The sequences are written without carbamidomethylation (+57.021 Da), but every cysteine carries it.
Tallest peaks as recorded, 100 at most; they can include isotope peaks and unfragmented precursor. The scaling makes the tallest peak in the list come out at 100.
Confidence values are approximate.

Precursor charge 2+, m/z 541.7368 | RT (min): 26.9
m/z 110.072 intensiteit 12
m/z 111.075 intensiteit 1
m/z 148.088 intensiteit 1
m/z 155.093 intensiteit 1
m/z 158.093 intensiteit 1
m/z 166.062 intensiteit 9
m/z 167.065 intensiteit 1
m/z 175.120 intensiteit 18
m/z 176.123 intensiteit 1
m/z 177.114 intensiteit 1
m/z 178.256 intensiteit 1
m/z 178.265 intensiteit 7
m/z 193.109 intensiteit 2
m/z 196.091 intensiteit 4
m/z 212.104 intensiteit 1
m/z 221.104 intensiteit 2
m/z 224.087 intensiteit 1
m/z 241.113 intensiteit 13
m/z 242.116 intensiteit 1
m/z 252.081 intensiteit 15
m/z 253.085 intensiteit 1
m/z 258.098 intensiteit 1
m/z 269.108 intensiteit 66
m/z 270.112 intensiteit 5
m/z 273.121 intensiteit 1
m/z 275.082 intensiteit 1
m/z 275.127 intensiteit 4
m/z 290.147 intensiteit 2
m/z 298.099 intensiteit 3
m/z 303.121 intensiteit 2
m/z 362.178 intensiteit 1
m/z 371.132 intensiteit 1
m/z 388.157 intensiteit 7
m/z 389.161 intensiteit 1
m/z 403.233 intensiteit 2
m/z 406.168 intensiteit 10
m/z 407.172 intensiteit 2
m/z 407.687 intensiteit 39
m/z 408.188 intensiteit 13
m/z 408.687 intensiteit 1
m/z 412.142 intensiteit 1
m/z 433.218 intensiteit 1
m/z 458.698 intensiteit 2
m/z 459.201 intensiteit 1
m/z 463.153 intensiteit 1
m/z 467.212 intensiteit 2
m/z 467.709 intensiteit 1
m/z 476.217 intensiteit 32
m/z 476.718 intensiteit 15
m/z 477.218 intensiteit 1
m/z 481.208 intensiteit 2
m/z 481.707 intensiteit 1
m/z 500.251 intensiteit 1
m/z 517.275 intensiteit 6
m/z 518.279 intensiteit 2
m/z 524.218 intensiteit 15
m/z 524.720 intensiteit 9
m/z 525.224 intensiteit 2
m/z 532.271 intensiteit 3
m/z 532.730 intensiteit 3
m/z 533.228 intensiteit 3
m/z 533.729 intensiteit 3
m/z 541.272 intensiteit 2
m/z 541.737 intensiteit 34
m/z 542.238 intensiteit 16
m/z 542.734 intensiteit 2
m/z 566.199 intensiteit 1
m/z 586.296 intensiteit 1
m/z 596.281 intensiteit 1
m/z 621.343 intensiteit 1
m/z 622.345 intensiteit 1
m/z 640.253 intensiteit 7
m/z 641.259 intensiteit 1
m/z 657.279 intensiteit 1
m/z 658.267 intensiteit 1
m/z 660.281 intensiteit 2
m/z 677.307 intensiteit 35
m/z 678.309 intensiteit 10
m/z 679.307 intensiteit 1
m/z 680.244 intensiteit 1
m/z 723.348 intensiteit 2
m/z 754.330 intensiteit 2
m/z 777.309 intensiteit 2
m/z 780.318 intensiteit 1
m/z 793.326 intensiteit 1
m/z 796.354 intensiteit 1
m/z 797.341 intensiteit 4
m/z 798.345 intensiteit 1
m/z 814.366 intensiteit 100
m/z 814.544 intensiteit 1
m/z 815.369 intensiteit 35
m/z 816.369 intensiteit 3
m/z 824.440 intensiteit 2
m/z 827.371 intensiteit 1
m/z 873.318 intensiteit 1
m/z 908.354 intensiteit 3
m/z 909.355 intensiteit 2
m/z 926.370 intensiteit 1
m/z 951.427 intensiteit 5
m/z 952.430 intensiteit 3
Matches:
  MHHCNIDR, probability 99%
Molecular formula: C42H67N17O13S2 | Error: +4.1 ppm | Share of listed intensity explained: 83% | Bonds covered: 7 of 7 | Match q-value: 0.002 | Protein: Monophenol monooxygenase protein (RHE_PD00076, Q8KIL0) | Position in protein: 346-353 | Taxon: Rhizobium etli | Neutral mass: 1081.459 Da | Specificity: one end was not made by the enzyme | Stretches of unproven order: none
Matched peaks: 110.072 [immonium H], 111.075 [immonium H 13C], 158.093 [y1-NH3], 175.120 [y1], 176.123 [y1 13C], 241.113 [a2], 242.116 [a2 13C], 269.108 [b2], 270.112 [b2 13C], 273.121 [y2-NH3], 275.082 [int. CN], 275.127 [int. HH], 290.147 [y2], 298.099 [int. HC], 388.157 [b3-H2O], 389.161 [b3-H2O 13C], 403.233 [y3], 406.168 [b3], 407.172 [b3 13C], 407.687 [y6^2], 408.188 [y6^2 13C], 408.687 [y6^2 13C2], 412.142 [int. HCN], 467.212 [y7-H2O^2], 467.709 [y7-H2O^2 13C], 476.217 [y7^2], 476.718 [y7^2 13C], 477.218 [y7^2 13C2], 500.251 [y4-NH3], 517.275 [y4], 518.279 [y4 13C], 525.224 [int. HCNI], 532.730 [prec-H2O^2], 533.228 [prec-H2O^2 13C], 533.729 [prec-H2O^2 13C2], 541.737 [prec^2], 542.238 [prec^2 13C], 566.199 [b4], 660.281 [y5-NH3], 677.307 [y5], 678.309 [y5 13C], 679.307 [y5 13C2], 680.244 [b5], 793.326 [b6], 796.354 [y6-H2O], 797.341 [y6-NH3], 798.345 [y6-NH3 13C], 814.366 [y6], 815.369 [y6 13C], 816.369 [y6 13C2], 908.354 [b7], 909.355 [b7 13C], 951.427 [y7], 952.430 [y7 13C]

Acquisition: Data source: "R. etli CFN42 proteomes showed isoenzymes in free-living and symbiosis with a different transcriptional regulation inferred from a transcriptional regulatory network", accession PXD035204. The sample material stems from Rhizobium etli CFN 42. Recorded for this sample: strain: CFN42; material: bacteroids from root nodules; setting: symbiosis with Phaseolus vulgaris; time: 18 days post-inoculation. Digested with trypsin. The mass spectrometer used was LTQ, with HCD as the fragmentation method.